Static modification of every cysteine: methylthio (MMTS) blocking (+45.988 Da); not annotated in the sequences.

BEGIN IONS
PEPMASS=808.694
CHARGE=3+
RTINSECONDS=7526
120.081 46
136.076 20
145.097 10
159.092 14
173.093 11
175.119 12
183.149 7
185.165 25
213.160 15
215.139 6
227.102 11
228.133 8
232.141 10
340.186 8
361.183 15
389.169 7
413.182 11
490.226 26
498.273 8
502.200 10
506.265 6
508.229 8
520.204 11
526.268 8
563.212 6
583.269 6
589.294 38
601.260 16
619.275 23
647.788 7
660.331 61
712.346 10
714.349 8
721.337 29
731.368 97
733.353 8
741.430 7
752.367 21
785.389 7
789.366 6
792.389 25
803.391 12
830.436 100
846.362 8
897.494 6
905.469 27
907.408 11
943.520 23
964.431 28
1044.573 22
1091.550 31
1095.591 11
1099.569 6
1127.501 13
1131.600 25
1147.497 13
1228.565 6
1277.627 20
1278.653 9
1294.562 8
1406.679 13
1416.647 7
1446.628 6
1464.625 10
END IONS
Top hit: LVTSPCCIVTSTYGWTANMER - strong
Modified residues: only the fixed ones
Elemental formula: C102H162N26O32S5
Matched intensity: 17%
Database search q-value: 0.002
Measured neutral mass: 2423.060 Da
Order not shown by the fragments: L1-V2, T3-V9, T10-S11, T16-E20
Peak annotations: immonium Y = 136.076, immonium W = 159.092, y1 = 175.119, a2 = 185.165, b2 = 213.160, y6 = 721.337, y7 = 907.408, y8 = 964.431, y9 = 1127.501, y20-NH3 2+ = 1147.497, y10 = 1228.565, y12 = 1416.647

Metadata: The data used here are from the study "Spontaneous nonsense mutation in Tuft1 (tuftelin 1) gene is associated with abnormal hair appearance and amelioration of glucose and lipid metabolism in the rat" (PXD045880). The sample analysed here came from Rattus norvegicus. Conditions of this sample: strain: BXH6 recombinant inbred; material: liver; genotype: wild type. enzyme=trypsin. Spectra were recorded on Orbitrap Exploris 480 using HCD fragmentation.